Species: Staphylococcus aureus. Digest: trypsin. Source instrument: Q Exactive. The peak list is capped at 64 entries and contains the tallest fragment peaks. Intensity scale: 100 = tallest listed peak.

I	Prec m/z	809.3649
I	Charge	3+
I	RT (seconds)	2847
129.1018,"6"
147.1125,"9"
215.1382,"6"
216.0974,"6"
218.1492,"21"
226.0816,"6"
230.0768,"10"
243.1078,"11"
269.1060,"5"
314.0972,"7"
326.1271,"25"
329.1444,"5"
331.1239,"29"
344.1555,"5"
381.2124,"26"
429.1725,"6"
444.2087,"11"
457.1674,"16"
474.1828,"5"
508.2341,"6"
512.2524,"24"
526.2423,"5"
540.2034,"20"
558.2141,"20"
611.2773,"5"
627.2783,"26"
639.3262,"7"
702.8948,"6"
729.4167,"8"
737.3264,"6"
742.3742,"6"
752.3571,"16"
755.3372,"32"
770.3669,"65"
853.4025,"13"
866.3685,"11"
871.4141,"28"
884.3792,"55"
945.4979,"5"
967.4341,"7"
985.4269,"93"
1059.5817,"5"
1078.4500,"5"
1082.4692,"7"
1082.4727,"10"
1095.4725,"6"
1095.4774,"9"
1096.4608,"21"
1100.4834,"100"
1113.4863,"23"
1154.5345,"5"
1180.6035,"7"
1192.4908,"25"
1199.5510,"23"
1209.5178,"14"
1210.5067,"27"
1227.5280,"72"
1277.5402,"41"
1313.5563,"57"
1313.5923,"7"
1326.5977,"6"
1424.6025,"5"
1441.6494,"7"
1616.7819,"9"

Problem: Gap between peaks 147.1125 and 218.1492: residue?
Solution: Here the gap is 71.0367, a match for alanine (A) with its residue mass of 71.0371.

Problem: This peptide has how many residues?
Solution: Its length is 21 residues.

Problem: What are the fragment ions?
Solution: b_10 (1100.4834); y_8 (985.4269); y_10 (1227.5280); b_7 (770.3669); y_7 (884.3792); y_6 (755.3372); TND internal (331.1239); b_8 (871.4141); y_10-NH3 (1210.5067); y_3 (381.2124); y_5 (627.2783); b_3 (326.1271); y_4 (512.2524); y_9 (1113.4863); b_11 (1199.5510); y_9-NH3 (1096.4608); y_2 (218.1492); b_5-H2O (540.2034); b_5 (558.2141); b_7-H2O (752.3571); b_4 (457.1674); y_10-H2O (1209.5178); b_8-H2O (853.4025); NQ internal (243.1078); LTND internal (444.2087); y_7-H2O (866.3685); ND internal (230.0768); b_10-H2O (1082.4727); y_1 (147.1125); y_9-H2O (1095.4774); b_13 (1441.6494); b_12 (1313.5923); y_11 (1326.5977); y_1-H2O (129.1018); y_6-H2O (737.3264); a_4 (429.1725); a_7 (742.3742); TN internal (216.0974); LT internal (215.1382); HM internal (269.1060); TEQD internal (474.1828); NQT internal (344.1555); b_6++ (329.1444)

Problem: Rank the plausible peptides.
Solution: MGHMTVLTNDVNQTEQDMYAK
Certainty: 99%